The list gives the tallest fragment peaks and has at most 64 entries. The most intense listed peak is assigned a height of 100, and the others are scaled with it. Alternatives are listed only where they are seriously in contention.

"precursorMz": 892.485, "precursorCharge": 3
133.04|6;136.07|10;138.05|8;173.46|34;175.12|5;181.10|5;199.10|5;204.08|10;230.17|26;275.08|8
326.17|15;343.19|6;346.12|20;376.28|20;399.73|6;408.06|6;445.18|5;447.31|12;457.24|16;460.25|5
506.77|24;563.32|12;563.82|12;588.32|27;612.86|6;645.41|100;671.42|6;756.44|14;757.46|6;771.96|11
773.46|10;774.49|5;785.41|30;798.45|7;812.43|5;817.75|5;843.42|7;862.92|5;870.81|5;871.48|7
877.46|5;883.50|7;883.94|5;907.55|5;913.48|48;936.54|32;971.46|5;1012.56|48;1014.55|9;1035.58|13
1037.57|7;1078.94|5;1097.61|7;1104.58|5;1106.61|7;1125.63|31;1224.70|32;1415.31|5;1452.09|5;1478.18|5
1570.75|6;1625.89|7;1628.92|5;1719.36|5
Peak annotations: y1 at 376.28, y2 at 447.31, y4 at 645.41, y5 at 773.46, y6 at 936.54, y7 at 1035.58, b2 at 460.25, b3 at 588.32, b5 at 798.45, b6 at 913.48, b7 at 1012.56, b8 at 1125.63, b9 at 1224.70, y5-NH3 at 756.44, PT-H2O internal at 181.10, PT internal at 199.10, C(cam)N internal at 275.08, PLD internal at 326.17, C(cam)NA internal at 346.12, Imm-C(cam) at 133.04, Imm-Y at 136.07, intact tag at 230.17
Candidate: (tmt)-TEQPLDVLVC(cam)NAAVYQPTAK(tmt)
Estimated confidence: 99%
Other contenders: none
Modifications: a TMT 6/10/11-plex tag on the N-terminus, carbamidomethylation on C10 and a TMT 6/10/11-plex tag on K20
Formula: C113[13C]8H197N27[15N]2O36S
Monoisotopic mass: 2674.4406 Da
Intensity explained: 59%
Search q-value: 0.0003

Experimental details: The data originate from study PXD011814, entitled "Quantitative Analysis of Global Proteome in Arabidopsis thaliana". Species sampled: Arabidopsis thaliana. Recorded for this sample: material: seedling. The protease here was trypsin. Note that the data were acquired on Q Exactive with HCD fragmentation.